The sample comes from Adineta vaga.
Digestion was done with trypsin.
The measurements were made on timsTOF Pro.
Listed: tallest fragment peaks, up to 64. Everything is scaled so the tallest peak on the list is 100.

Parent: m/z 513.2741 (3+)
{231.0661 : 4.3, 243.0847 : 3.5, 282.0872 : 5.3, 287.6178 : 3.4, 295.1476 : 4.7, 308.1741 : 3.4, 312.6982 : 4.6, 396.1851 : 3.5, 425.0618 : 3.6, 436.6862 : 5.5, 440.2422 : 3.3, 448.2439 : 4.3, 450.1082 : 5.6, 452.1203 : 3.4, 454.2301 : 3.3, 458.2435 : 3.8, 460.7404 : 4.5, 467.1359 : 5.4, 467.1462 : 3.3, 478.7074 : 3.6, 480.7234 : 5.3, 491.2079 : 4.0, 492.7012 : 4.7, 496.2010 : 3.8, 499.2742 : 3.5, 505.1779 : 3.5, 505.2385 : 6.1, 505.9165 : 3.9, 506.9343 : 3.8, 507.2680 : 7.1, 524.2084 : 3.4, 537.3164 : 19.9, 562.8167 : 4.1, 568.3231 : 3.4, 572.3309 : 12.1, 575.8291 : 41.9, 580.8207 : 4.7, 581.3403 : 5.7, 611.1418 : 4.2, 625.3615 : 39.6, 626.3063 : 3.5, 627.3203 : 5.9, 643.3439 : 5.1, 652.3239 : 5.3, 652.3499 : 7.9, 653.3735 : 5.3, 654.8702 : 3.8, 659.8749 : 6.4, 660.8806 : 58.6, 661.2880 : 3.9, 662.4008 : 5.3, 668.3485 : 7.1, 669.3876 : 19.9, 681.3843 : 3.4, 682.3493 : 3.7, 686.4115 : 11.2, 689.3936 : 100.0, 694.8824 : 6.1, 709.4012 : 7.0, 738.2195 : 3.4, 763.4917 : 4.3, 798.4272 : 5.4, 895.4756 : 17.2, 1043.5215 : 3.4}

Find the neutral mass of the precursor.
Evaluating 3 × (m/z − 1.00728) gives 1536.800 Da.

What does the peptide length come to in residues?
A total of 13 residues.

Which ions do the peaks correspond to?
[(689.3936, "y12++"), (660.8806, "y11++"), (575.8291, "y9++"), (625.3615, "y10++"), (669.3876, "y5"), (895.4756, "y7"), (572.3309, "y4"), (652.3499, "y5-NH3"), (507.2680, "prec-H2O+++"), (798.4272, "y6"), (295.1476, "y2-NH3"), (448.2439, "y7++"), (682.3493, "b12++"), (626.3063, "b6-NH3")]

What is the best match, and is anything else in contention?
#1 C(+57.02)GAVVRPEPLFHR 99%

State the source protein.
Uncharacterized protein (EDS130_LOCUS15903, A0A814FZF4, Adineta ricciae), residues 27 to 39.